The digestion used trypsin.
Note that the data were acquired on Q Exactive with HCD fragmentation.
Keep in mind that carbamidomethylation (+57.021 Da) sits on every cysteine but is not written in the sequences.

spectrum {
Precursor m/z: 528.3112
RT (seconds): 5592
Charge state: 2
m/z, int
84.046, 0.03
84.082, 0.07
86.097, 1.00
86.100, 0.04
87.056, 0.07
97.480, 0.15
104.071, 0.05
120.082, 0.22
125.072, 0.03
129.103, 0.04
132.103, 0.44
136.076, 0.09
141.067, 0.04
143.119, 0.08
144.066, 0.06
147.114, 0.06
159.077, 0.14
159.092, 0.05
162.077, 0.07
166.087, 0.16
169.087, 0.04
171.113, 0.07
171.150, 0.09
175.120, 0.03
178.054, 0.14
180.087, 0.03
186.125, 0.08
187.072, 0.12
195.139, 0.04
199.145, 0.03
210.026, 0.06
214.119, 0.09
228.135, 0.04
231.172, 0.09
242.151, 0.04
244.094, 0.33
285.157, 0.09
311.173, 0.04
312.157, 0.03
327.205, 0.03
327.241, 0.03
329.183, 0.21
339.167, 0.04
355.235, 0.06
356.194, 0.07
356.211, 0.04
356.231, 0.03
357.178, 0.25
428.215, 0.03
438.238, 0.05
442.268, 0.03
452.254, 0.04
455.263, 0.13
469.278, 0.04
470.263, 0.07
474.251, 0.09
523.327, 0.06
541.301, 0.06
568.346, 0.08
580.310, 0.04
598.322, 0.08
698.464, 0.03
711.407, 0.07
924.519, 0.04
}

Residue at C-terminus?
Residue: leucine or isoleucine (L/I).

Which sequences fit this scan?
DAGIIAGINVL
Confidence: very strong, 99%
Other candidates: none

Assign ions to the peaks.
86.10 = imm L/I, 87.06 = imm N, 132.10 = y1, 143.12 = int GI-CO, 159.08 = a2, 171.11 = int GI, 186.13 = int NV-CO, 187.07 = b2, 214.12 = int NV, 228.14 = int IN, 231.17 = y2, 242.15 = int AGI, 244.09 = b3, 285.16 = int GIN, 327.21 = y3-H2O, 329.18 = a4, 339.17 = b4-H2O, 355.24 = int AGII, 356.19 = int AGIN, 357.18 = b4, 442.27 = a5, 452.25 = b5-H2O, 470.26 = b5, 541.30 = b6, 580.31 = b7-H2O, 598.32 = b7, 711.41 = b8, 924.52 = b10

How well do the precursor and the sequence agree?
The calculated m/z is 528.3084, so the error is +5.3 ppm.

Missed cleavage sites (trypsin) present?
No missed sites.

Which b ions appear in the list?
b2, b3, b4, b5, b6, b7, b8 and b10.

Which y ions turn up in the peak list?
y1 and y2.